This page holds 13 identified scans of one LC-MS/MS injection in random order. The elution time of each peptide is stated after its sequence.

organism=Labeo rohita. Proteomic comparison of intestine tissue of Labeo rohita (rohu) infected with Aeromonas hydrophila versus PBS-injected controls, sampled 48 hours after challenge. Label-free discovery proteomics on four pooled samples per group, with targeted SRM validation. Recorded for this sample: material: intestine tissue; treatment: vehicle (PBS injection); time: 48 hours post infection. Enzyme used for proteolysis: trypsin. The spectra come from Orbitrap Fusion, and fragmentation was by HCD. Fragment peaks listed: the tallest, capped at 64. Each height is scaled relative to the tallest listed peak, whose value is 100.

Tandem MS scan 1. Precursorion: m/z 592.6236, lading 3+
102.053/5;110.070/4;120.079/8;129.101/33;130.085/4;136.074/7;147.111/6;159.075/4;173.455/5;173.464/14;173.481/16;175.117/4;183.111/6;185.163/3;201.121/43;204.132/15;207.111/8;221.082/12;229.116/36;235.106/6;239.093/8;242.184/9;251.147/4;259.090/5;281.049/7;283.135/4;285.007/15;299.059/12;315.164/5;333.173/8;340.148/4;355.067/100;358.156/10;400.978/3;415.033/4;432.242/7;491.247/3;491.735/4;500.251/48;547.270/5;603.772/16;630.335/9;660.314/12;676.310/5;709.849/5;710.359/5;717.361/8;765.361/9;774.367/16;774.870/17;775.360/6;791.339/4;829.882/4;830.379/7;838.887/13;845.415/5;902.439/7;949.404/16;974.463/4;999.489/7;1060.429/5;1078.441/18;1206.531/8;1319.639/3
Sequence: VEEVLKEGTDEDVEGK
Reliability: near certain, 99%
Other contenders: none in contention
Fragment matches:
102.053,imm. E
129.101,y1-H2O
130.085,y1-NH3
147.111,y1
201.121,a2
204.132,y2
229.116,b2
315.164,y3-H2O
333.173,y3
340.148,b3-H2O
358.156,b3
432.242,y4
547.270,y5
603.772,y11^2+
660.314,y12^2+
676.310,y6
709.849,y13^2+
765.361,y14-H2O^2+
774.367,y14^2+
774.870,y14^2+ M+1
791.339,y7
829.882,y15-H2O^2+
830.379,y15-NH3^2+
838.887,y15^2+
949.404,y9
1060.429,y10-H2O
1078.441,y10
1206.531,y11
RT: 40.9 min

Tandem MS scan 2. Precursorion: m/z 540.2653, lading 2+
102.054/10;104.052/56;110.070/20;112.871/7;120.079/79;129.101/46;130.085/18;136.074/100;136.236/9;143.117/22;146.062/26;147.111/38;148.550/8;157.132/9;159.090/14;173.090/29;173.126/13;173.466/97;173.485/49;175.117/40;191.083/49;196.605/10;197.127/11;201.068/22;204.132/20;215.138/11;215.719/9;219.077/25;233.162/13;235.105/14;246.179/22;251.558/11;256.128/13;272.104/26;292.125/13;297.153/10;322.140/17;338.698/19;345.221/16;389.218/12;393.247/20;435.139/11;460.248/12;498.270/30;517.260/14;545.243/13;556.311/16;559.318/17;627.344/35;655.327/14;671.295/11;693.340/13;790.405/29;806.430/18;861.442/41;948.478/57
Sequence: MSAYAYFVK
Reliability: near certain, 99%
Other contenders: none in contention
Fragment matches:
104.052,imm. M
120.079,imm. F
129.101,y1-H2O
130.085,y1-NH3
136.074,imm. Y
147.111,y1
191.083,a2
201.068,b2-H2O
219.077,b2
235.105,int AY
246.179,y2
272.104,b3-H2O
322.140,int SAY
393.247,y3
556.311,y4
627.344,y5
790.405,y6
861.442,y7
948.478,y8
RT: 63.7 min

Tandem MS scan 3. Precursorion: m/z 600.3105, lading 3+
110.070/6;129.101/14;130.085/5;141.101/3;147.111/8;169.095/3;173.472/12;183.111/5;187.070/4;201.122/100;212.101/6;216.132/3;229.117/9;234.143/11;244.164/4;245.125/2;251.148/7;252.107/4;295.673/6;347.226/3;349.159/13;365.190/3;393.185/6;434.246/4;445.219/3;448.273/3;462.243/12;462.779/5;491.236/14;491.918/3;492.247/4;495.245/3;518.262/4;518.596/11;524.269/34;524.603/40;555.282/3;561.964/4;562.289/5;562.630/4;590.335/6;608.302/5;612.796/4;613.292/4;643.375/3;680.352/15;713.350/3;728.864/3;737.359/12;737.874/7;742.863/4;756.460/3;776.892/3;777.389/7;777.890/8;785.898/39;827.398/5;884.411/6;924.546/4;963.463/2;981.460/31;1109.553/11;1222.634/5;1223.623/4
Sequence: DLPNHLKPFEC(cam)TLSK
Reliability: near certain, 99%
Other contenders: none in contention
Fragment matches:
110.070,imm. H
129.101,y1-H2O
130.085,y1-NH3
147.111,y1
201.122,a2
212.101,int PN
216.132,y2-H2O
229.117,b2
234.143,y2
245.125,int PF
251.148,int HL
252.107,int NH
347.226,y3
349.159,int PNH
365.190,int NHL
448.273,y4
462.243,int LPNH
491.236,y8^2+
491.918,y12^3+
524.269,y13^3+
524.603,y13^3+ M+1
555.282,y9^2+
561.964,y14^3+
590.335,int PNHLK
608.302,y5
680.352,y11^2+
728.864,y12-NH3^2+
776.892,y13-H2O^2+
777.389,y13-NH3^2+
777.890,y13-NH3^2+ M+1
785.898,y13^2+
884.411,y7
981.460,y8
1109.553,y9
1222.634,y10
RT: 55.6 min

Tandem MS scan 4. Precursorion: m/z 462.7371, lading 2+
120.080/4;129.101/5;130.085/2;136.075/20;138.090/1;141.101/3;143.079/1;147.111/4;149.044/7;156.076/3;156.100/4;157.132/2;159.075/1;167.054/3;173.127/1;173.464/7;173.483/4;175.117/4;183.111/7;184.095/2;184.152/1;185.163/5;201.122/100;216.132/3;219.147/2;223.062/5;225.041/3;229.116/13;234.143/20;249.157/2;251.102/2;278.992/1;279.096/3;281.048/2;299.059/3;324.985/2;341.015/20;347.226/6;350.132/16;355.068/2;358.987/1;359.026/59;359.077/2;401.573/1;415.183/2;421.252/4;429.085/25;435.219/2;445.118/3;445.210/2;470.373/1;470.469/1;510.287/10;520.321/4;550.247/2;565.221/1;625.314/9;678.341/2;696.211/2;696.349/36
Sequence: DLADYLSK
Reliability: near certain, 99%
Other contenders: none in contention
Fragment matches:
129.101,y1-H2O
130.085,y1-NH3
136.075,imm. Y
147.111,y1
201.122,a2
216.132,y2-H2O
229.116,b2
234.143,y2
251.102,int DY-CO
279.096,int DY
347.226,y3
350.132,int ADY
415.183,b4
510.287,y4
625.314,y5
678.341,y6-H2O
696.349,y6
RT: 66.0 min

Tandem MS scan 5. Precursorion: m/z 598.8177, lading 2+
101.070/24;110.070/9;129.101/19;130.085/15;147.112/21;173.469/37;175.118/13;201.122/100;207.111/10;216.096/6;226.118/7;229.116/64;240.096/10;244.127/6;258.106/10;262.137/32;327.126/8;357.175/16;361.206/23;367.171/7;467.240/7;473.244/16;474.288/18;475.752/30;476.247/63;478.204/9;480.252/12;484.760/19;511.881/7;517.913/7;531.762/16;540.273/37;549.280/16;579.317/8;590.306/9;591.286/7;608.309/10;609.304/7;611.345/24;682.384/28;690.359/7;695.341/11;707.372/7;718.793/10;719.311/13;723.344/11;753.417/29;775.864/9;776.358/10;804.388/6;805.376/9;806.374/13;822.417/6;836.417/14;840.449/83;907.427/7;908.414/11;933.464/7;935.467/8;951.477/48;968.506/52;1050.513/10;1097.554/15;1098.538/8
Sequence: VEQSAAHIVDK
Reliability: near certain, 99%
Other contenders: none in contention
Fragment matches:
101.070,imm. Q
110.070,imm. H
129.101,y1-H2O
130.085,y1-NH3
147.112,y1
201.122,a2
216.096,int QS
229.116,b2
240.096,int EQ-H2O
244.127,y2-H2O
258.106,int EQ
262.137,y2
357.175,b3
361.206,y3
367.171,int SAAH
474.288,y4
475.752,y9-H2O^2+
476.247,y9-NH3^2+
484.760,y9^2+
540.273,y10-H2O^2+
549.280,y10^2+
590.306,precursor-NH3^2+
611.345,y5
682.384,y6
695.341,a7
723.344,b7
753.417,y7
836.417,b8
840.449,y8
951.477,y9-NH3
968.506,y9
1050.513,b10
1097.554,y10
RT: 25.2 min

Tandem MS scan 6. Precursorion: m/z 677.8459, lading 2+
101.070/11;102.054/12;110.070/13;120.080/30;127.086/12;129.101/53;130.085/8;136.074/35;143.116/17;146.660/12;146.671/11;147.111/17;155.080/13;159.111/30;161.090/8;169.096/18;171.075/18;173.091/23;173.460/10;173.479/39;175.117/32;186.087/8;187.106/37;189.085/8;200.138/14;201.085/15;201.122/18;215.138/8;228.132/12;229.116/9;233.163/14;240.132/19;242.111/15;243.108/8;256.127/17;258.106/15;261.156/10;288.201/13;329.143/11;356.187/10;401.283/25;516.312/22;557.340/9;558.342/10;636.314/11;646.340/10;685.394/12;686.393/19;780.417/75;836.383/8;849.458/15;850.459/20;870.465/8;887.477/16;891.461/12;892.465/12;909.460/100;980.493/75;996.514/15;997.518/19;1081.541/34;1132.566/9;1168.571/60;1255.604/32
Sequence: VSSTAETYDILR
Reliability: near certain, 99%
Other contenders: none in contention
Fragment matches:
102.054,imm. E
136.074,imm. Y
155.080,int TA-H2O
159.111,a2
161.090,int ST-CO
169.096,b2-H2O
171.075,int ST-H2O
173.091,int TA
175.117,y1
187.106,b2
189.085,int ST
201.085,int AE
201.122,int DI-CO
229.116,int DI
256.127,b3-H2O
288.201,y2
401.283,y3
516.312,y4
780.417,y6
909.460,y7
980.493,y8
1081.541,y9
1168.571,y10
1255.604,y11
RT: 58.4 min

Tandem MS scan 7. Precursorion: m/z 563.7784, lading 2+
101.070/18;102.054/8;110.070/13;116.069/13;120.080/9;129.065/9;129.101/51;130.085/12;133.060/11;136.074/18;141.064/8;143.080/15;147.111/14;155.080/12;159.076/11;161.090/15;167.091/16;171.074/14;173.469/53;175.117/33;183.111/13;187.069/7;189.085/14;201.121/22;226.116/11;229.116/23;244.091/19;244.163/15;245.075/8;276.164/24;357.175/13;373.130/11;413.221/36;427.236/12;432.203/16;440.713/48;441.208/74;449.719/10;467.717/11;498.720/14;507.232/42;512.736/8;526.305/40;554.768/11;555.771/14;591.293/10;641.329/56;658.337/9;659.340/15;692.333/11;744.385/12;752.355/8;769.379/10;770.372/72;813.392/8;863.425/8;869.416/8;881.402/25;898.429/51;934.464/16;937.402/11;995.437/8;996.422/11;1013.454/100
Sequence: IDQEDLHTR
Reliability: near certain, 99%
Other contenders: none in contention
Fragment matches:
101.070,imm. Q
102.054,imm. E
110.070,imm. H
175.117,y1
201.121,a2
229.116,b2
244.091,int DQ
245.075,int ED
276.164,y2
357.175,b3
373.130,int DQE
413.221,y3
440.713,y7-H2O^2+
441.208,y7-NH3^2+
449.719,y7^2+
467.717,b8-H2O^2+
498.720,y8-NH3^2+
507.232,y8^2+
526.305,y4
554.768,precursor-H2O^2+
641.329,y5
752.355,y6-H2O
770.372,y6
881.402,y7-NH3
898.429,y7
995.437,y8-H2O
996.422,y8-NH3
1013.454,y8
RT: 27.4 min

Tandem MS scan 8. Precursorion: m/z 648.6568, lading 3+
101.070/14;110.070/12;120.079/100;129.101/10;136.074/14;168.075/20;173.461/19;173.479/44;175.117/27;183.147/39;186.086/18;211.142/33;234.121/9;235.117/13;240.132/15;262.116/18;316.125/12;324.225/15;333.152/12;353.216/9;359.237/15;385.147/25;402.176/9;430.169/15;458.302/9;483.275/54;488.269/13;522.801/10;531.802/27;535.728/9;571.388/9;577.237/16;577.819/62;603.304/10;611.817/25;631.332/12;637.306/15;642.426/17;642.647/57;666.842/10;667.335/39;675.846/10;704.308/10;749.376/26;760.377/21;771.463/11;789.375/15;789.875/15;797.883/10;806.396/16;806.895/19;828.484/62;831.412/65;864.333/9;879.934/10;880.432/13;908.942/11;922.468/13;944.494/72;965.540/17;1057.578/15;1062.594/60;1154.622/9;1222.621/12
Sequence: QGFNFQC(cam)PHGEALVAIR
Reliability: near certain, 99%
Other contenders: none in contention
Fragment matches:
101.070,a1
110.070,imm. H
120.079,imm. F
168.075,b2-H2O
175.117,y1
186.086,b2
234.121,int FN-CO
235.117,int PH
262.116,int FN
316.125,b3-NH3
333.152,b3
359.237,y3
430.169,b4-NH3
458.302,y4
483.275,y9^2+
522.801,y10-H2O^2+
531.802,y10^2+
571.388,y5
577.237,b5-NH3
603.304,y11-NH3^2+
611.817,y11^2+
642.426,y6
642.647,precursor-H2O^3+
666.842,y12-H2O^2+
667.335,y12-NH3^2+
675.846,y12^2+
704.308,b6-H2O
749.376,y13^2+
771.463,y7
797.883,y14-NH3^2+
806.396,y14^2+
806.895,y14^2+ M+1
828.484,y8
864.333,b7-H2O
879.934,y15^2+
880.432,y15^2+ M+1
965.540,y9
1062.594,y10
1222.621,y11
Probable second peptide in the scan: AAPLLAEDEVLR (2+, m/z 648.86): b3 240.132, b4 353.216, y5 631.332, y6 760.377, y7 831.412, y8 944.494, y9 1057.578, y10 1154.622
RT: 67.1 min

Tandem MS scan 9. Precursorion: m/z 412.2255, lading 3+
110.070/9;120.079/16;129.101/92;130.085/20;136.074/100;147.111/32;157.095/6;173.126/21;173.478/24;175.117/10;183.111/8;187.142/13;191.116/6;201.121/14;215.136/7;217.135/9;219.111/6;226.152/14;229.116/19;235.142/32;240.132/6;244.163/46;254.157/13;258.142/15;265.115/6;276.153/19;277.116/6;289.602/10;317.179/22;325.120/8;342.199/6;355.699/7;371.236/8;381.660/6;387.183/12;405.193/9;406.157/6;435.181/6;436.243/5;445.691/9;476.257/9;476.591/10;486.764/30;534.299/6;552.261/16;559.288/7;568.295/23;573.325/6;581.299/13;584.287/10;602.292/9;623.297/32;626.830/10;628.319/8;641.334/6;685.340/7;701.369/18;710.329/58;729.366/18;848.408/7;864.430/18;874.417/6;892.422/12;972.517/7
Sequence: VYTIRPC(cam)TPK
Reliability: near certain, 99%
Other contenders: none in contention
Fragment matches:
129.101,y1-H2O
130.085,y1-NH3
136.074,imm. Y
147.111,y1
226.152,y2-H2O
235.142,a2
244.163,y2
371.236,int TIR
436.243,y7^2+
486.764,y8^2+
534.299,int YTIR
559.288,y9-H2O^2+
568.295,y9^2+
584.287,y5-H2O
602.292,y5
972.517,y8
RT: 34.6 min

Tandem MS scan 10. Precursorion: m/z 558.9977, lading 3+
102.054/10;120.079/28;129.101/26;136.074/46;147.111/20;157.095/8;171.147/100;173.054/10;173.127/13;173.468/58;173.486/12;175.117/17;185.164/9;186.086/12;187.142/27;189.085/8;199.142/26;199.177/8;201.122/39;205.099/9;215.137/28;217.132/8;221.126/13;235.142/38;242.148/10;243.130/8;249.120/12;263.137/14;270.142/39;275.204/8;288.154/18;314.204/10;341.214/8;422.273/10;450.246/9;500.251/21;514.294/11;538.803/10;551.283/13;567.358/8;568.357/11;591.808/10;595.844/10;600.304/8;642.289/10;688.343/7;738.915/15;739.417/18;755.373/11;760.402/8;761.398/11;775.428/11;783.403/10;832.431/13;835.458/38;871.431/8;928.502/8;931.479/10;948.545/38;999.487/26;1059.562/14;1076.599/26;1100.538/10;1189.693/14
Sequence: VVSTVLQLGNIEFKK
Reliability: near certain, 99%
Other contenders: none in contention
Fragment matches:
102.054,imm. E
120.079,imm. F
129.101,y1-H2O
147.111,y1
171.147,a2
199.142,b2
270.142,int VST-H2O
275.204,y2
288.154,int VST
314.204,int TVL
341.214,int VLQ
422.273,y3
538.803,y9^2+
738.915,y13^2+
739.417,y13^2+ M+1
835.458,y7
948.545,y8
1059.562,y9-NH3
1076.599,y9
RT: 70.3 min

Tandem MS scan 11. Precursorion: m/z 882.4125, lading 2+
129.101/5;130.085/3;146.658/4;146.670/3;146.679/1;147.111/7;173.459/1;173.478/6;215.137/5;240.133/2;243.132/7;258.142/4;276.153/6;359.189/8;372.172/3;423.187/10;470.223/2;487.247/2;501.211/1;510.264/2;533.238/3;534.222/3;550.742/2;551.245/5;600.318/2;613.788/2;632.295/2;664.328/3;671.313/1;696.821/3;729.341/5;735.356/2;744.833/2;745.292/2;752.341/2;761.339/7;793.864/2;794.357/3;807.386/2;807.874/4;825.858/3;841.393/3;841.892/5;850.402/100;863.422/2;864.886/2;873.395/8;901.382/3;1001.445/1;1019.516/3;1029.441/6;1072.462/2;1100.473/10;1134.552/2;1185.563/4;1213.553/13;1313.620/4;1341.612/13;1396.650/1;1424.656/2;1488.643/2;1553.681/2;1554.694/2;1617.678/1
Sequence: LEEEEDRGAALQM(ox)EK
Reliability: near certain, 99%
Other contenders: none in contention
Fragment matches:
129.101,y1-H2O
130.085,y1-NH3
147.111,y1
215.137,a2
243.132,b2
258.142,y2-H2O
276.153,y2
359.189,y3-CH4SO
372.172,b3
423.187,y3
487.247,y4-CH4SO
501.211,b4
510.264,y9^2+
533.238,y4-H2O
534.222,y4-NH3
550.742,b10^2+
551.245,y4
632.295,y11^2+
664.328,y5
671.313,b12^2+
696.821,y12^2+
729.341,y13-CH4SO^2+
735.356,y6
744.833,b13^2+
745.292,b6
752.341,y13-H2O^2+
761.339,y13^2+
793.864,y14-CH4SO^2+
825.858,y14^2+
850.402,precursor-CH4SO^2+
863.422,y8
873.395,precursor-H2O^2+
901.382,b7
1001.445,a9
1019.516,y9
1029.441,b9
1100.473,b10
1134.552,y10
1185.563,a11
1213.553,b11
1313.620,a12
1341.612,b12
1424.656,b13-CH4SO
1488.643,b13
1617.678,b14
RT: 32.3 min

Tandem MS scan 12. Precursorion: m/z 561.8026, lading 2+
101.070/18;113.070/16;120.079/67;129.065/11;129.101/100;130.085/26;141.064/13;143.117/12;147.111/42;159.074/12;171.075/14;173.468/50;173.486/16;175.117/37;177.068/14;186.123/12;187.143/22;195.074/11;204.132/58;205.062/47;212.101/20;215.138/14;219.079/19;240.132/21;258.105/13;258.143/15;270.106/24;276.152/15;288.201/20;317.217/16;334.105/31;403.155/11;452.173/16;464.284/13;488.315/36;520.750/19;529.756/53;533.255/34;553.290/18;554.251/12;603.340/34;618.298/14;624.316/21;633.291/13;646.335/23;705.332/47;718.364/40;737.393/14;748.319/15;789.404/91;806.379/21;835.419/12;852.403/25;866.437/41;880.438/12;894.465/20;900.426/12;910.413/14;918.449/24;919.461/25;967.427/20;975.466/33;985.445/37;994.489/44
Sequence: KQEIC(cam)FLGK
Reliability: near certain, 99%
Other contenders: none in contention
Fragment matches:
101.070,imm. Q
120.079,imm. F
129.101,y1-H2O
130.085,y1-NH3
147.111,y1
186.123,y2-H2O
204.132,y2
240.132,b2-NH3
317.217,y3
464.284,y4
553.290,precursor-NH3^2+
624.316,y5
737.393,y6
806.379,b6
866.437,y7
919.461,b7
994.489,y8
RT: 42.1 min

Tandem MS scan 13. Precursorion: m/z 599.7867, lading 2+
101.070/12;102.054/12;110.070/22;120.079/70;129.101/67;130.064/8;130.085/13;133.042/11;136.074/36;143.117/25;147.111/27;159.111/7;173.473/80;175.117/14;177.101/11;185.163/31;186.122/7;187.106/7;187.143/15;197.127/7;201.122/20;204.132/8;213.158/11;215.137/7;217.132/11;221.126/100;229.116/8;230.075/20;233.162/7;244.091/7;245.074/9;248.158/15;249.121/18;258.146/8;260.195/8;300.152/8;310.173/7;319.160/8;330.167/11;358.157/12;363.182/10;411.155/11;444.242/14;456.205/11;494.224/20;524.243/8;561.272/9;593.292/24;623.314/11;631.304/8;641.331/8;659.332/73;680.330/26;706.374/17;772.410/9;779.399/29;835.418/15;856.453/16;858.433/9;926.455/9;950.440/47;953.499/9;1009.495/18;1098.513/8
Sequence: TFDEIVMDTK
Reliability: near certain, 99%
Other contenders: none in contention
Fragment matches:
102.054,imm. E
120.079,imm. F
129.101,y1-H2O
130.085,y1-NH3
147.111,y1
221.126,a2
248.158,y2
249.121,b2
358.157,int DEI
363.182,y3
494.224,y4
593.292,y5
706.374,y6
835.418,y7
950.440,y8
Probable second peptide in the scan: DGHTIVGVFTIPDKDGK (3+, m/z 600.32): y2 204.132, y3 319.160, b4 411.155, b5 524.243, y6 659.332, b7 680.330, y7 772.410, b8 779.399
RT: 63.0 min